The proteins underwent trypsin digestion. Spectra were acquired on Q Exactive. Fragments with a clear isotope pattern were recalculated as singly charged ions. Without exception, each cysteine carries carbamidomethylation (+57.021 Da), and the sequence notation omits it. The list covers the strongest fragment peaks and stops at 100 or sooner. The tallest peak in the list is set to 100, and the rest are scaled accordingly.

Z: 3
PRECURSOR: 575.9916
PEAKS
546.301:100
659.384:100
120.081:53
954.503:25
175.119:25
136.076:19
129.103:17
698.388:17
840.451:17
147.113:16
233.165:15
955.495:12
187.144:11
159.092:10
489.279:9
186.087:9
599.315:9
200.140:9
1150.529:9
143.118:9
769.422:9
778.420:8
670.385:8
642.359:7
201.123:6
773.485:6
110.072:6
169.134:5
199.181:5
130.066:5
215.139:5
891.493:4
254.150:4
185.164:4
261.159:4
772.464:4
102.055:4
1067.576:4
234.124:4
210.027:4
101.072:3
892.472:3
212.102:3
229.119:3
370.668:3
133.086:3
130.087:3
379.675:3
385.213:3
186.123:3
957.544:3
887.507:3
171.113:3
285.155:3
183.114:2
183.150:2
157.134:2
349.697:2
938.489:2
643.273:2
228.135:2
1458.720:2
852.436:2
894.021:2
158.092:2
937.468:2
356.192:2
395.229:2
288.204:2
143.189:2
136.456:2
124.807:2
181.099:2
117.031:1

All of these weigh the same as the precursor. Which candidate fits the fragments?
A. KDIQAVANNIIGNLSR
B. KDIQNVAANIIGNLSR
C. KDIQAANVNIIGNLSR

Choice B (KDIQNVAANIIGNLSR).

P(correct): 0.98
Peak annotations: {"101.07": "imm(Q)", "143.12": "internal-VA-CO", "158.09": "y1-NH3", "171.11": "internal-VA", "175.12": "y1", "183.11": "internal-LS-H2O", "186.09": "internal-AN", "200.14": "internal-NI-CO", "201.12": "internal-LS", "228.14": "internal-NI", "229.12": "internal-DI", "285.16": "internal-NVA", "349.70": "b6++", "356.19": "internal-IQN", "385.21": "b7++", "489.28": "y4", "546.30": "y5", "599.32": "b5", "642.36": "y6-NH3", "659.38": "y6", "670.39": "a6", "698.39": "b6", "769.42": "b7", "772.46": "y7", "840.45": "b8", "937.47": "b9-NH3", "954.50": "b9", "957.54": "y9", "1067.58": "b10"}